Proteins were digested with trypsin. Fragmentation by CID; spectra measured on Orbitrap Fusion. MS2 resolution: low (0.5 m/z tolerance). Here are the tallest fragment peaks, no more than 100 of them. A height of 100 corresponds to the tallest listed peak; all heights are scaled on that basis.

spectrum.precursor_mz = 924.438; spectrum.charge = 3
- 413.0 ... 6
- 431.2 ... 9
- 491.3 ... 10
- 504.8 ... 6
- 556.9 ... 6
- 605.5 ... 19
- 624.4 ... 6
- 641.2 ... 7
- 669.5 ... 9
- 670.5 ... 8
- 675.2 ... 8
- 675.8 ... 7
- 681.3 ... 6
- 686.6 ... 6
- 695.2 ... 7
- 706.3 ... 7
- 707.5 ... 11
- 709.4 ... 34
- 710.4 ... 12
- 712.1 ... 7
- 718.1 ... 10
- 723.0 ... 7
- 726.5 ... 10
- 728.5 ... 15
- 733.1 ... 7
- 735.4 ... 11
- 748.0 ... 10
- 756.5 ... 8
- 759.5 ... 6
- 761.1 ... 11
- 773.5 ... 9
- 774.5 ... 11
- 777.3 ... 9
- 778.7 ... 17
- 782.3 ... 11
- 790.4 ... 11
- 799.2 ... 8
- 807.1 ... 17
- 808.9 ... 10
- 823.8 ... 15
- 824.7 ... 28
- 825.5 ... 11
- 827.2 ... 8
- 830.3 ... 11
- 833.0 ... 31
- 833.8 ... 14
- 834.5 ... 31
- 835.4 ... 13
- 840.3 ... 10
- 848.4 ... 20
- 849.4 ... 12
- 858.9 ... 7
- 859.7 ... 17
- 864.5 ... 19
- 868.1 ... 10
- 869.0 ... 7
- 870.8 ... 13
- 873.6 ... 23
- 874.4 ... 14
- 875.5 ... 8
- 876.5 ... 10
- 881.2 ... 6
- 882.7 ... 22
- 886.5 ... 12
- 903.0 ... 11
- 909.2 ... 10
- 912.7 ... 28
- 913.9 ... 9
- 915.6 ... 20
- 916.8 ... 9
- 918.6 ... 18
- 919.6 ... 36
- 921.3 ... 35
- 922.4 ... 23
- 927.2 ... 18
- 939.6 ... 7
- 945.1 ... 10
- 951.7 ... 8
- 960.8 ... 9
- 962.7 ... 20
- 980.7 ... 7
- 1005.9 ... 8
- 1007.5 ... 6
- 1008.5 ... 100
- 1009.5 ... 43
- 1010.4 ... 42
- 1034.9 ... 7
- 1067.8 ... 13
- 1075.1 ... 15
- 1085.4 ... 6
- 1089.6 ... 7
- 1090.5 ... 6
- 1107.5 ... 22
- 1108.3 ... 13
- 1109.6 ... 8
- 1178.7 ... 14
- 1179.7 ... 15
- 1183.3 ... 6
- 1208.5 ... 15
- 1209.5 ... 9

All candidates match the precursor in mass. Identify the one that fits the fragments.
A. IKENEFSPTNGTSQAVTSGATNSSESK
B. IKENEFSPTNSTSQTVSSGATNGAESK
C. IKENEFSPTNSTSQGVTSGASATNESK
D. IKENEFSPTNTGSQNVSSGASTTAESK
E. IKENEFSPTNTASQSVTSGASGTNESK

B - IKENEFSPTNSTSQTVSSGATNGAESK.

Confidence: 99%
Identified fragments: {"491.3": "y5", "504.8": "y11++", "605.5": "y6", "624.4": "b11++", "706.3": "y7", "709.4": "b13-H2O++", "777.3": "y8", "782.3": "b14++", "833.0": "b15++", "834.5": "y9", "835.4": "y9 13C", "848.4": "b7", "849.4": "b7 13C", "882.7": "b16++", "921.3": "y10", "922.4": "y10 13C", "962.7": "y20++", "1008.5": "y11", "1009.5": "y11 13C", "1089.6": "y12-H2O", "1107.5": "y12", "1208.5": "y13", "1209.5": "y13 13C"}